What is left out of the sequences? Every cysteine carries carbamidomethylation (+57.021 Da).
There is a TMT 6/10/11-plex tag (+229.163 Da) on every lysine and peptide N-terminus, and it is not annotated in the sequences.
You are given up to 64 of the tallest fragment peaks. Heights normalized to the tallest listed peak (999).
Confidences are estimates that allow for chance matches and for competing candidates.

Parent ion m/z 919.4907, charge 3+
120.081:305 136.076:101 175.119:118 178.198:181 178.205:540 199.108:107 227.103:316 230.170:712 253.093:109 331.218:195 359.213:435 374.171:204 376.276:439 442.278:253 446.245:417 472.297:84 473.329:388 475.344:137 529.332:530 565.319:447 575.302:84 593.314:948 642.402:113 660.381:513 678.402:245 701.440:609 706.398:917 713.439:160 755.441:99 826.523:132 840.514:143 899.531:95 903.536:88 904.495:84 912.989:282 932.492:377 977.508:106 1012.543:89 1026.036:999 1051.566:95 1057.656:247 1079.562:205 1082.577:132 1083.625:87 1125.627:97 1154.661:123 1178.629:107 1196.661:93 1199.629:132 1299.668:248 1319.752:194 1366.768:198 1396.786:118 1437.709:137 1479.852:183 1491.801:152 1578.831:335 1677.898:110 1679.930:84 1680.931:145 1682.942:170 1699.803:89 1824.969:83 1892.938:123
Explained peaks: 376.276 y1+ +K | 475.344 y2+ +V | 701.440 y4+ +PE | 1057.656 y7+ +SIR | 529.332 y7++ | 1319.752 y9+ +FD | 660.381 y9++ | 1491.801 y11+ +GD | 1578.831 y12+ +S | 1677.898 y13+ +V | 1824.969 y14+ +F | 912.989 y14++ | 977.508 y15++ +E | 1026.036 y16++ +P | 1082.577 y17++ +L | 1199.629 y19++ +SF | 359.213 b1+ +E | 446.245 b2+ +S | 593.314 b3+ +F | 706.398 b4+ +L | 932.492 b6+ +PE | 1079.562 b7+ +F | 1178.629 b8+ +V | 1437.709 b11+ +SGD | 1699.803 b13+ +FD | 840.514 y5-NH3+ | 575.302 b3-H2O+ | 331.218 a1+ | 565.319 a3+ | 678.402 a4+ | 904.495 a6+ | 1051.566 a7+ | 199.108 internal-PE-CO | 227.103 internal-PE | 374.171 internal-PEF | 120.081 immonium F | 230.170 whole tag
Proposed peptide: ESFLPEFVSGDFDSIRPEVK, 0.99
Monoisotopic mass: 2755.4474 Da | Mass error: +1.0 ppm | Bond coverage: 14 of 19 | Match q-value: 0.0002 | Measured neutral mass: 2755.450 Da

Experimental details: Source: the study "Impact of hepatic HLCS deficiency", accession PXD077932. In terms of species, the sample is from Mus musculus. Sample details: run type: fraction series; material: liver; genotype: Hlcs floxed; time: 24 h fasted; tmt mix: eGFP-injected control and iCre-injected Hlcs liver knockout; fraction: 4. Enzyme: trypsin. Instrument: Orbitrap Fusion Lumos; fragmentation: HCD.